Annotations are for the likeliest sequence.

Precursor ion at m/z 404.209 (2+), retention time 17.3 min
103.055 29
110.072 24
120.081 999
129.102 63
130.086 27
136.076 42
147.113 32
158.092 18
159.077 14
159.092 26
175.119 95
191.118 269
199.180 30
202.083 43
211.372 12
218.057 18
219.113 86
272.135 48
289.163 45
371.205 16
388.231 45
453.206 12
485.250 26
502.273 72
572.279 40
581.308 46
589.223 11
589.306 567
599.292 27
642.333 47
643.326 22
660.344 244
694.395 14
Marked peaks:
175.119,y1 +R
289.163,y2 +N
388.231,y3 +V
502.273,y4 +N
589.306,y5 +S
660.344,y6 +A
219.113,b2 +FA
158.092,y1-NH3
272.135,y2-NH3
371.205,y3-NH3
485.250,y4-NH3
572.279,y5-NH3
642.333,y6-H2O
191.118,a2
159.077,int AS
202.083,int SN
120.081,F immonium
Top hit: FASNVNR (almost certain, 99%)
Calculated monoisotopic mass: 806.4035 Da
Organism: Clostridioides difficile
Neutral mass: 806.403 Da
Stretches of unproven order: none

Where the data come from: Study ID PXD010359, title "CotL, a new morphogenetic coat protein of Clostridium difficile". Taxon: Clostridioides difficile 630. Conditions of this sample: strain: 630; material: spores; extract: total spore proteins, urea 8 M. Digestion was done with trypsin. Fragmentation by HCD; spectra measured on Q Exactive HF.